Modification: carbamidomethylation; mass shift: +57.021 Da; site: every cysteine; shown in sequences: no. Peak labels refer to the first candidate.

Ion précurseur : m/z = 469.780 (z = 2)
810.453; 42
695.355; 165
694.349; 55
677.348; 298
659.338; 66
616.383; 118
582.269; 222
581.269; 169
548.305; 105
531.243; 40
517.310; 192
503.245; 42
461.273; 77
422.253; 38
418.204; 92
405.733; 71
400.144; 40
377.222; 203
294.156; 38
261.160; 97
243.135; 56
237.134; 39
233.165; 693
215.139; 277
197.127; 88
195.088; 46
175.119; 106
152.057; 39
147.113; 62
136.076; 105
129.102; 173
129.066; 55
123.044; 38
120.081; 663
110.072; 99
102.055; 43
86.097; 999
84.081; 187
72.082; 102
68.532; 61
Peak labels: y1 +R at 175.12 | y5 at 517.31 | y6 +V at 616.38 | y7^2 +H at 377.22 | y8 +G at 810.45 | y8^2 at 405.73 | b4 at 422.25 | parent-NH3^2 at 461.27 | imm. V at 72.08 | imm. K-NH3 at 84.08 | imm. H at 110.07
Candidate sequences:
1) KGHVGVVSR (0.99)
Elemental formula: C40H71N15O11
Monoisotopic mass: 937.5457 Da
Matched intensity: 20%
Bond coverage: 5 of 8
Precursor neutral mass: 937.545 Da
Order not shown by the fragments: G5-S8

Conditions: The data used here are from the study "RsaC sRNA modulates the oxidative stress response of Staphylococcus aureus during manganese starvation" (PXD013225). Source species: Staphylococcus aureus. Recorded for this sample: material: cytoplasmic proteins; method: label-free nanoLC-MS/MS. Peptides were produced with trypsin as the protease.